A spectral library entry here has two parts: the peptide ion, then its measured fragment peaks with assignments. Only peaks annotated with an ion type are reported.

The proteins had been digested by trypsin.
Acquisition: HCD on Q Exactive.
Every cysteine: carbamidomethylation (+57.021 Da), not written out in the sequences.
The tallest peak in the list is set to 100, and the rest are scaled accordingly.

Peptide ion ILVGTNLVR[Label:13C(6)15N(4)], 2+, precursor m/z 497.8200
<peaks>
129.103	28 "int VG-CO"
157.098	3 "int VG"
185.128	49 "y1"
199.181	100 "a2"
200.139	4 "int NL-CO"
227.176	53 "b2"
228.134	12 "int NL"
386.204	3 "int GTNL"
441.276	3 "y8++"
494.296	3 "y4-NH3"
511.317	3 "y4"
612.369	4 "y5"
651.373	3 "y6-H2O"
669.393	70 "y6"
768.462	92 "y7"
881.555	15 "y8"
</peaks>
Confidence: almost certain, 99%

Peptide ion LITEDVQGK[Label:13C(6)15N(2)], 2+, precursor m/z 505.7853
<peaks>
101.072	4 "imm(Q)"
102.056	4 "imm(E)"
137.117	12 "y1-H2O"
155.128	6 "y1"
186.088	2 "int QG"
187.108	7 "int DV-CO"
187.144	1 "int IT-CO"
197.129	2 "int IT-H2O"
199.181	100 "a2"
203.103	7 "int TE-CO"
212.149	11 "y2"
213.088	1 "int TE-H2O"
215.103	3 "int DV"
215.139	3 "int IT"
227.176	20 "b2"
228.135	3 "int VQ"
231.098	8 "int TE"
245.077	3 "int ED"
322.198	11 "y3-H2O"
323.181	13 "y3-NH3"
328.223	1 "b3"
340.208	17 "y3"
343.162	2 "int DVQ"
346.125	21 "int TED"
392.700	1 "y7++"
439.276	11 "y4"
440.237	3 "y8-H2O++"
445.194	8 "int TEDV"
554.304	14 "y5"
665.335	1 "y6-H2O"
683.345	9 "y6"
766.381	1 "y7-H2O"
767.371	1 "y7-NH3"
784.394	59 "y7"
897.480	4 "y8"
</peaks>
Confidence: almost certain, 99%

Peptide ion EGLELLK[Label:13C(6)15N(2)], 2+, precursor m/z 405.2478
<peaks>
102.056	53 "a1"
137.117	53 "y1-H2O"
155.127	100 "y1"
169.062	17 "b2-H2O"
187.072	5 "b2"
250.201	8 "y2-H2O"
268.211	49 "y2"
282.146	21 "b3-H2O"
300.155	6 "b3"
356.218	8 "int LEL"
381.296	39 "y3"
411.189	16 "b4-H2O"
492.328	32 "y4-H2O"
510.339	35 "y4"
623.424	3 "y5"
680.440	6 "y6"
</peaks>
Confidence: almost certain, 99%

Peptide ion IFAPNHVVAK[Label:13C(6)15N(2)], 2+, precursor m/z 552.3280
<peaks>
110.072	15 "imm(H)"
120.081	100 "imm(F)"
137.117	32 "y1-H2O"
155.127	30 "y1"
226.165	9 "y2"
233.165	78 "a2"
261.160	59 "b2"
349.162	11 "int PNH"
386.732	37 "y7++"
422.250	20 "y8++"
448.233	18 "int PNHV"
526.271	9 "b5-NH3"
547.299	11 "int PNHVV"
561.359	8 "y5"
618.336	17 "int PNHVVA"
772.456	34 "y7"
843.496	25 "y8"
</peaks>
Confidence: almost certain, 98%

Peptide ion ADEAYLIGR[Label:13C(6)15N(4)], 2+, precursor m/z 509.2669
<peaks>
102.056	35 "imm(E)"
136.076	38 "imm(Y)"
159.077	48 "a2"
173.092	7 "int EA-CO"
183.077	5 "int EA-H2O"
185.128	23 "y1"
187.072	100 "b2"
199.181	6 "int LI-CO"
201.087	15 "int EA"
207.113	8 "int AY-CO"
217.082	14 "int DE-CO"
227.176	3 "int LI"
235.108	11 "int AY"
242.149	50 "y2"
245.077	29 "int DE"
249.160	10 "int YL-CO"
277.154	10 "int YL"
288.119	4 "a3"
298.104	12 "b3-H2O"
316.114	52 "b3"
346.138	4 "int EAY-H2O"
348.192	7 "int AYL"
355.233	48 "y3"
364.151	6 "int EAY"
369.141	6 "b4-H2O"
387.152	11 "b4"
468.318	71 "y4"
479.174	2 "int DEAY"
631.381	100 "y5"
702.418	74 "y6"
813.449	7 "y7-H2O"
831.460	34 "y7"
946.482	8 "y8"
</peaks>
Confidence: almost certain, 99%